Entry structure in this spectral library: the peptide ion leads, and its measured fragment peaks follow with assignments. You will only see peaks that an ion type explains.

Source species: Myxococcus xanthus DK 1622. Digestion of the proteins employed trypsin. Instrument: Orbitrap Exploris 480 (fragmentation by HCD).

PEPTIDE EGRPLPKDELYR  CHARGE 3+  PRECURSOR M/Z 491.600
695.3347 : 1000 y5, 553.3102 : 872 b5, 485.9294 : 437 precursor-NH3^3, 485.5956 : 429 precursor-H2O^3, 580.3085 : 374 y4, 412.2196 : 364 y6^2, 460.7442 : 305 y7^2, 823.4289 : 278 y6,
535.2986 : 262 b5-H2O, 464.2962 : 230 internal-RPLP, 447.2465 : 213 b8^2, 451.2668 : 179 y3, 438.2408 : 161 b8-H2O^2, 338.1808 : 145 y2, 650.3604 : 137 b6, 325.1594 : 129 b3-H2O
ID confidence: near certain

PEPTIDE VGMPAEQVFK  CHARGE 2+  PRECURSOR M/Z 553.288
818.4401 : 1000 y7, 409.7239 : 797 y7^2, 1006.5030 : 198 y9, 721.3882 : 159 y6, 426.1974 : 86 internal-PAEQ, 650.3512 : 84 y5, 475.2437 : 80 y8^2, 294.1812 : 50 y2,
521.3081 : 42 y4, 949.4830 : 34 y8, 298.1391 : 31 internal-PAE, 288.1362 : 29 b3, 393.2495 : 26 y3, 800.4302 : 16 y7-H2O, 801.4169 : 14 y7-NH3, 428.2121 : 12 internal-AEQV,
504.2814 : 11 y4-NH3
ID confidence: near certain